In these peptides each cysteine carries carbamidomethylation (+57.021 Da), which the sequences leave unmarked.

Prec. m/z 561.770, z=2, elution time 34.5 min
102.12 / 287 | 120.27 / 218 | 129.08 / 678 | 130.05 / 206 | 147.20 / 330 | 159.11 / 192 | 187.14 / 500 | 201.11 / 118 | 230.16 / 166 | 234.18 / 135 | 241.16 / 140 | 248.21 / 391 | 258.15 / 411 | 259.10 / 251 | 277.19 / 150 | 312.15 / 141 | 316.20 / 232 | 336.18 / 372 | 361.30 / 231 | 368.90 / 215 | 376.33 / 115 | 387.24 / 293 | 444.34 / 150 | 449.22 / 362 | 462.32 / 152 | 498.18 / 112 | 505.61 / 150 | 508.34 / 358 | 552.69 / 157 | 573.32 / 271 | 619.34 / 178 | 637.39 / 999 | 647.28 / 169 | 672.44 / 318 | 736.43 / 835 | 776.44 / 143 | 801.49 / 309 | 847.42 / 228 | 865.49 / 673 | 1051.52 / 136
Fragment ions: 129.08 (b2+) | 147.20 (y1+) | 230.16 (a3+ or y2-H2O+) | 241.16 (b3-NH3+) | 248.21 (y2+) | 258.15 (b3+) | 361.30 (y3+) | 368.90 (y6++) | 387.24 (b4+) | 508.34 (y4+) | 552.69 (p-H2O++) | 619.34 (y5-H2O+) | 637.39 (y5+) | 736.43 (y6+) | 847.42 (a8+ or y7-H2O+) | 865.49 (y7+) | 1051.52 (y9+)
Best hit: AGEEVEM[+15.9949]ITK 99%
PTMs: oxidation on M7 | Calculated mass: 1121.5274 Da | Matched intensity: 56%

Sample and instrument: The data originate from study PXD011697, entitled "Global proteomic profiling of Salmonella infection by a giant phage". Experimental condition: organism: Salmonella enterica serovar Typhimurium; material: cells; medium: M9CA medium with glucose. Digestion: trypsin. Spectrometer: Orbitrap Fusion Lumos. Fragment masses are of low resolution, good to about 0.5 m/z.